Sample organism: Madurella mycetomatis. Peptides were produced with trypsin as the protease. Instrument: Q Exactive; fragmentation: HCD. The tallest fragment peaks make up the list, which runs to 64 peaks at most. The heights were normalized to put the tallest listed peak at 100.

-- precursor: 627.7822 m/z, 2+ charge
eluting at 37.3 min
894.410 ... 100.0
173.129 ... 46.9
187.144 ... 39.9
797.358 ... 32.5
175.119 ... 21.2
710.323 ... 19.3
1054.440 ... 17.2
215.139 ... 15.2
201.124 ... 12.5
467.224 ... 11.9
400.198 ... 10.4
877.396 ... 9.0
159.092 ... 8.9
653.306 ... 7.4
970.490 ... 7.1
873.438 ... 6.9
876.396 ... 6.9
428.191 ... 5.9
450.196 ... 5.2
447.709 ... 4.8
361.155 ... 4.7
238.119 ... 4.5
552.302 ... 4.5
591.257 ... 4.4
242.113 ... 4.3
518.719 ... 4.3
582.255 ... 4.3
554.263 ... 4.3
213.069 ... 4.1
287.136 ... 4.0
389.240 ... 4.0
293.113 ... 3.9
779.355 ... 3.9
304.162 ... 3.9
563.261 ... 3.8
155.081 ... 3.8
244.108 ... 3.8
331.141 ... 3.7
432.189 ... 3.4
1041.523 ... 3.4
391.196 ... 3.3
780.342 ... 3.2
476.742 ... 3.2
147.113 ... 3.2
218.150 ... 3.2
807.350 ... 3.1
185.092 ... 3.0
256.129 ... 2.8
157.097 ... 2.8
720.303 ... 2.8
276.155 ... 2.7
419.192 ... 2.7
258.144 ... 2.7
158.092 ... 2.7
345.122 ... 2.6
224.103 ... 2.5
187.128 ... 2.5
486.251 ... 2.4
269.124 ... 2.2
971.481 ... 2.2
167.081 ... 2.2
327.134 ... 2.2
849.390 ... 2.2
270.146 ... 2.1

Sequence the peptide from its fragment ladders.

Precursor m/z 627.7822 at 2+ works out to 1253.550 Da neutral mass.

With water plus a proton (19.018) as the starting point, the y ladder from the C-terminus reads:
y1 175.119: +156.101 = R
y2 304.162: +129.043 = E
y3 467.224: +163.062 = Y
y4 653.306: +186.082 = W
y5 710.323: +57.017 = G
y6 797.358: +87.035 = S
y7 894.410: +97.052 = P
y8 1054.440: +160.030 = C(+57.02)
Between the last y ion and the whole peptide (MH+): 200.12 = a gap that may be L/I + S, or T + V (this step gives no order)

b series, reading in from the N-terminus, initial value a proton (1.007):
b2 201.124: +200.117 = a gap that may be L/I + S, or T + V (this step gives no order)
b3 361.155: +160.031 = C(+57.02)

The steps fix <200.117>C(cam)PSGWYER, where a mass stands for residues that they leave open.

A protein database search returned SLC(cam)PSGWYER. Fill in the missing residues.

SL weighs 200.116, for the gap of 200.117.
The whole peptide comes to 1253.550 Da, against 1253.550 measured.

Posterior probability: 0.99
Fragment assignments: 894.410: y7, 173.129: a2, 797.358: y6, 175.119: y1, 710.323: y5, 1054.440: y8, 201.124: b2, 467.224: y3, 159.092: Imm-W, 653.306: y4, 876.396: y7-18, 428.191: int PSGW, 450.196: y3-17, 447.709: y7^2, 361.155: b3, 591.257: int PSGWY, 242.113: int PSG, 518.719: y8-18^2, 287.136: y2-17, 293.113: int YE, 304.162: y2, 244.108: int GW, 331.141: int SGW, 185.092: int PS, 157.097: int PS-28, 720.303: int PSGWYE, 158.092: y1-17, 345.122: int C(cam)PS, 224.103: int PSG-18, 167.081: int PS-18